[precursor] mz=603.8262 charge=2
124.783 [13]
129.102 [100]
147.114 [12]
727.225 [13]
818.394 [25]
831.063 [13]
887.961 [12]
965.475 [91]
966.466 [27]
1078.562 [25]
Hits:
1. KIFTNQEAQK (0.90)
PTMs: none
Chemical formula: C53H87N15O17
Theoretical neutral mass: 1205.6404 Da
Intensity explained: 77%
Bonds covered: 4 of 9
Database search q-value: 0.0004
From protein: ATP-dependent protease ATPase subunit HslU (CPZ25_004790, A0A2A5TG64)
Precursor neutral mass: 1205.638 Da
Annotation: y1-H2O (129.102), y1 (147.114), y7 (818.394), y8 (965.475), y9 (1078.562)

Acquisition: Source organism: Eubacterium maltosivorans. Enzyme: trypsin. How were the spectra acquired? On Orbitrap Exploris 480, using HCD.